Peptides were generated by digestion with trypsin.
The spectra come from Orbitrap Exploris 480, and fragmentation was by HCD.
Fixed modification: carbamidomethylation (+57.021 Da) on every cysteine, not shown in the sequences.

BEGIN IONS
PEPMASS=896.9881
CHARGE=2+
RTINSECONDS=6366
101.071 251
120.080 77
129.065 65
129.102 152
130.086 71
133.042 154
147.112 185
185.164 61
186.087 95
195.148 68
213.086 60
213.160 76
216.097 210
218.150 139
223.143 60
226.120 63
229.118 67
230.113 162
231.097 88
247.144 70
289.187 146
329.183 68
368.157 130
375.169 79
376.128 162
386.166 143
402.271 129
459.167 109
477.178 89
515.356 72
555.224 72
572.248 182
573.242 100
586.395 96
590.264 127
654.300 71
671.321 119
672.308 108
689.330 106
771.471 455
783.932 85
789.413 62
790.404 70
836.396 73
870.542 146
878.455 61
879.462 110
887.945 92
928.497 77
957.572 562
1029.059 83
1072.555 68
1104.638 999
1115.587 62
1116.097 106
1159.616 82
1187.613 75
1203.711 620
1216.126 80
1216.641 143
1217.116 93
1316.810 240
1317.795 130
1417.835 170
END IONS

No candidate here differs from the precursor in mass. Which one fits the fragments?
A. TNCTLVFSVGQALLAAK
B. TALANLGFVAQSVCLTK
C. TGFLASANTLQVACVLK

It's A: TNCTLVFSVGQALLAAK.

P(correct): 0.99
Matched peaks:
101.071,immonium Q
120.080,immonium F
129.102,y(1)-H2O+
130.086,y(1)-NH3+
133.042,immonium C(cam)
147.112,y(1)+
185.164,LV-CO internal
186.087,GQ internal
213.160,LV internal
216.097,b(2)+
218.150,y(2)+
247.144,VF internal
289.187,y(3)+
375.169,CTL internal
376.128,b(3)+
402.271,y(4)+
459.167,b(4)-H2O+
477.178,b(4)+
515.356,y(5)+
572.248,b(5)-H2O+
586.395,y(6)+
590.264,b(5)+
671.321,b(6)-H2O+
672.308,b(6)-NH3+
689.330,b(6)+
771.471,y(8)+
836.396,b(7)+
870.542,y(9)+
957.572,y(10)+
1104.638,y(11)+
1203.711,y(12)+
1417.835,y(14)+